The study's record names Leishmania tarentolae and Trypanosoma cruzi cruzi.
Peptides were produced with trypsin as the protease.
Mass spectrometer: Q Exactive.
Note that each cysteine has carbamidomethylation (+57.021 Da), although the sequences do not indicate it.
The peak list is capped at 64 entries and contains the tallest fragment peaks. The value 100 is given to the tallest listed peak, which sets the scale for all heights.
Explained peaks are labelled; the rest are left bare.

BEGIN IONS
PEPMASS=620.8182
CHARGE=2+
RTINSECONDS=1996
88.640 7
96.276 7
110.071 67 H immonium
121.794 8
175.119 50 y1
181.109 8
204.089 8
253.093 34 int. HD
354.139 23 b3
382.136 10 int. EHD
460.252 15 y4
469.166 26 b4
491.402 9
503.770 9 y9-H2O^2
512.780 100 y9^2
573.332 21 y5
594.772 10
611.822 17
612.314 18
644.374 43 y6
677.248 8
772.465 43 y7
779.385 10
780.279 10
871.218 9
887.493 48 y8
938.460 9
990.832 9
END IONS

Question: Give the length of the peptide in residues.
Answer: 11 residues long.

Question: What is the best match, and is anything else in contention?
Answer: SEHDKALGLDR
Reliability: confident, 99%

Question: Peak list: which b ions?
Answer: b3 and b4.

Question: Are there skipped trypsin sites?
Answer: 1, namely after K5.

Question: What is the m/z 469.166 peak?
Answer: The peak at m/z 469.166 is the ion b4, which here means the first 4 residues (SEHD), charge 1+.

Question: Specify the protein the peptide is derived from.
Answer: Putative heat shock protein (C3747_41g239, A0A2V2WYV3, Trypanosoma cruzi), residues 107 to 117.